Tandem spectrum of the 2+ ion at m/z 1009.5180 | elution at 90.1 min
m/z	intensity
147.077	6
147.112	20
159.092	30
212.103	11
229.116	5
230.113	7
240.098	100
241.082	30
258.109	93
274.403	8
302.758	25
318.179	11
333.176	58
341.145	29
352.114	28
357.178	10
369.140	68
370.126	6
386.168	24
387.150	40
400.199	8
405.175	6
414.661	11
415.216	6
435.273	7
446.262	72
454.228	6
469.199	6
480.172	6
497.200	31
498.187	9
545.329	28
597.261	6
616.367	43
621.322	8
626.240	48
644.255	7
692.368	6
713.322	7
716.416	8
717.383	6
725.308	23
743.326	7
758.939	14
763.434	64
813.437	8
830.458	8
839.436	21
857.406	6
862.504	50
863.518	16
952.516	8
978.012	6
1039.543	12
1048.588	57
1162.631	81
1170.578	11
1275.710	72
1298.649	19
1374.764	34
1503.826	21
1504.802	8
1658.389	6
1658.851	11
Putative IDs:
1) EQEQEVLNWVFAVIGEK, probability 99%
PTMs: none
Elemental formula: C92H140N22O29
Precursor error: +2.9 ppm
Matched intensity: 76%
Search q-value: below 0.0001
Protein match: GH21596p (Dmel\CG5023, Q9I7J0)
Location: 7-23
Observed mass: 2017.021 Da
Order taken from the database: E1-Q2, G15-E16
Fragment assignments: 147.112 y1, 159.092 immonium W, 230.113 a2, 240.098 b2-H2O, 241.082 b2-NH3, 258.109 b2, 318.179 internal VFA, 333.176 y3, 357.178 internal QEV, 369.140 b3-H2O, 370.126 b3-NH3, 386.168 internal QEQ, 387.150 b3, 400.199 internal NWV, 446.262 y4, 497.200 b4-H2O, 498.187 b4-NH3, 545.329 y5, 616.367 y6, 626.240 b5-H2O, 644.255 b5, 725.308 b6-H2O, 743.326 b6, 763.434 y7, 862.504 y8, 1048.588 y9, 1162.631 y10, 1275.710 y11, 1374.764 y12, 1503.826 y13

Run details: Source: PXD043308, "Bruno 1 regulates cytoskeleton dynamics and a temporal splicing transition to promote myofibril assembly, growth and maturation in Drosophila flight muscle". Sample: Drosophila melanogaster. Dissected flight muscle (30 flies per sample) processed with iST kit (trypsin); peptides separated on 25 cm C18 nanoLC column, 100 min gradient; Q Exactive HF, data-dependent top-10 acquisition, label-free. Conditions of this sample: material: flight muscle. The protein sample was treated with trypsin for digestion. Acquisition: HCD on Q Exactive HF.